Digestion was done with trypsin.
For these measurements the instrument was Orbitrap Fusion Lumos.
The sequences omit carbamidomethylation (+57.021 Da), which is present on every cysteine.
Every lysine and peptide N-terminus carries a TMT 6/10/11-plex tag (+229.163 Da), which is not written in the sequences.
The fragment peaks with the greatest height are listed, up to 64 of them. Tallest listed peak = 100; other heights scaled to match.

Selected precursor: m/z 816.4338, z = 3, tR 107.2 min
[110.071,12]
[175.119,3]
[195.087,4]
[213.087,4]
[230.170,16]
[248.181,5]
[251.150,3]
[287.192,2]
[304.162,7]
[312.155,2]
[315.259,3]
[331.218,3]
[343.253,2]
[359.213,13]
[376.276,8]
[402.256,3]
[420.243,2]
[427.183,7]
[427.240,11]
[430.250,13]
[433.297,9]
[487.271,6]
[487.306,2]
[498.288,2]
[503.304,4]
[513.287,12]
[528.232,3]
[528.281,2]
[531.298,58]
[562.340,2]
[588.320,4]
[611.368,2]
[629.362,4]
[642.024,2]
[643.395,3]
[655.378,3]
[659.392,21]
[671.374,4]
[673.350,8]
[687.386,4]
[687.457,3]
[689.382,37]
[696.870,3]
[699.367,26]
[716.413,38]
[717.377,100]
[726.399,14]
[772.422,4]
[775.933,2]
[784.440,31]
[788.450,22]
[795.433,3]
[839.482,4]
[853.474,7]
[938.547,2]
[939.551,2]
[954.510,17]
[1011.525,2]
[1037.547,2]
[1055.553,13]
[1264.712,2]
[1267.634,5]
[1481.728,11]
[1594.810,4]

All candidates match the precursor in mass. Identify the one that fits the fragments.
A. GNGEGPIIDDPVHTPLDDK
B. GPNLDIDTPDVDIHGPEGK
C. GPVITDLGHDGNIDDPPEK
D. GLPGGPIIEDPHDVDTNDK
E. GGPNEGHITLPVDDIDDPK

It's B: GPNLDIDTPDVDIHGPEGK.

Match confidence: 0.99
What each peak is:
y1: 376.276
y2: 433.297
y3: 562.340
y4: 659.392
y5: 716.413
y6: 853.474
y6(2+): 427.240
y11(2+): 696.870
b1: 287.192
b3: 498.288
b4: 611.368
b5: 726.399
b6: 839.482
b7: 954.510
b8: 1055.553
b10: 1267.634
b12: 1481.728
b13: 1594.810
b8-H2O: 1037.547
int. PDV: 312.155
int. PDVD: 427.183
immonium H: 110.071
intact tag: 230.170